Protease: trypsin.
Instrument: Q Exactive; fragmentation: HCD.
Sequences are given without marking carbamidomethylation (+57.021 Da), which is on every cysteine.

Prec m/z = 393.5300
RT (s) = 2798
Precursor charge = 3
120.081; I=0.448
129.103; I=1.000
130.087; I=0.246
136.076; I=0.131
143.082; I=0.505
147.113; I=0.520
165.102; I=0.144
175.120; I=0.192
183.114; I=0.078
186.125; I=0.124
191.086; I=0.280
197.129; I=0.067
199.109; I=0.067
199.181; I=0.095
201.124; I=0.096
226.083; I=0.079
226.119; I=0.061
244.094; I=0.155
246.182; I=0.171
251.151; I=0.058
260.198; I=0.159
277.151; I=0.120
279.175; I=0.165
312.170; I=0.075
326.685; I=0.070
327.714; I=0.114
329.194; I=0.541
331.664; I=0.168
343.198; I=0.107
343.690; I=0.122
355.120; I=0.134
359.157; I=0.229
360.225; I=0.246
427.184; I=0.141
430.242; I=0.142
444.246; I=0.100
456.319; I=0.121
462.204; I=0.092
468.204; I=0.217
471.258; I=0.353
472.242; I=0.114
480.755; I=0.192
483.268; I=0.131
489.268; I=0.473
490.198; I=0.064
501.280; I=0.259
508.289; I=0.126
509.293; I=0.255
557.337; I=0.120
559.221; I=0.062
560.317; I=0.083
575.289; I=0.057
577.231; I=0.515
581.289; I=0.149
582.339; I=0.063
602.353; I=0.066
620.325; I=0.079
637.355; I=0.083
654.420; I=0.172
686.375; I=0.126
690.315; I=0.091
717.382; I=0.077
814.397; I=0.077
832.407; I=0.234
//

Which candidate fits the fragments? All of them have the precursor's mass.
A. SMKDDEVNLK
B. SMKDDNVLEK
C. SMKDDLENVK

(C)

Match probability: 0.99
Peaks accounted for: y1-H2O = 129.103; y1-NH3 = 130.087; y1 = 147.113; a2 = 191.086; y2 = 246.182; y3-NH3 = 343.198; internal KDD = 359.157; y3 = 360.225; b4 = 462.204; y4-H2O = 471.258; y4-NH3 = 472.242; y8²⁺ = 480.755; y4 = 489.268; internal MKDD = 490.198; b5-H2O = 559.221; b5 = 577.231; y5 = 602.353; b6 = 690.315; y6 = 717.382; y7-H2O = 814.397; y7 = 832.407